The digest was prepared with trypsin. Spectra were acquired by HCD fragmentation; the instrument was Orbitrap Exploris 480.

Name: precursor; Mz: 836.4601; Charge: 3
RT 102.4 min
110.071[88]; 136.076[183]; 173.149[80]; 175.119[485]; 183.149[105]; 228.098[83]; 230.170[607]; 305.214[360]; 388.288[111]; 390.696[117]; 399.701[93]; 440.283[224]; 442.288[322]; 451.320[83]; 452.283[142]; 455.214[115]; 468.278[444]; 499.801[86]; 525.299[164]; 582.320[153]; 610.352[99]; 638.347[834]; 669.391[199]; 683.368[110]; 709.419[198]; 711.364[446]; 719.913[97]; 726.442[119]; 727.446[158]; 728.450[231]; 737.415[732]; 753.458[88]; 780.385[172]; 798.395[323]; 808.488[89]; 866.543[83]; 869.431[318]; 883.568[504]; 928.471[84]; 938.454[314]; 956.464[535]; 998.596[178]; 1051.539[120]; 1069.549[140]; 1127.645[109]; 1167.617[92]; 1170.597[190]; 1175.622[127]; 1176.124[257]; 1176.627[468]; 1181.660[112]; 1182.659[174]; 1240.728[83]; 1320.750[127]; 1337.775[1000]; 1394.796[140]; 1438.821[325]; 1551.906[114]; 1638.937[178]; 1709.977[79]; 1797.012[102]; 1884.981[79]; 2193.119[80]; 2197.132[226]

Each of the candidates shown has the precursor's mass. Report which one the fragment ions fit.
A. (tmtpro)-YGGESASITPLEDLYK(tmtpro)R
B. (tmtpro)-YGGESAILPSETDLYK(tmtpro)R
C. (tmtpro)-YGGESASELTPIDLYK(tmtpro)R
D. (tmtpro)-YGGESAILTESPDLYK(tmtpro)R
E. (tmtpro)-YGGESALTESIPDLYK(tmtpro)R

A fits best.

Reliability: 0.99
Interpreted peaks: 175.119 [y1] | 883.568 [y4] | 442.288 [y4^2] | 998.596 [y5] | 499.801 [y5^2] | 1127.645 [y6] | 1240.728 [y7] | 1337.775 [y8] | 669.391 [y8^2] | 1438.821 [y9] | 719.913 [y9^2] | 1551.906 [y10] | 1638.937 [y11] | 1709.977 [y12] | 1797.012 [y13] | 468.278 [b1] | 525.299 [b2] | 582.320 [b3] | 711.364 [b4] | 798.395 [b5] | 869.431 [b6] | 956.464 [b7] | 1069.549 [b8] | 1170.597 [b9] | 753.458 [y3-NH3] | 866.543 [y4-NH3] | 1320.750 [y8-NH3] | 780.385 [b5-H2O] | 938.454 [b7-H2O] | 1051.539 [b8-H2O] | 440.283 [a1] | 683.368 [a4] | 928.471 [a7] | 455.214 [internal PLED] | 136.076 [immonium Y] | 305.214 [cleaved tag]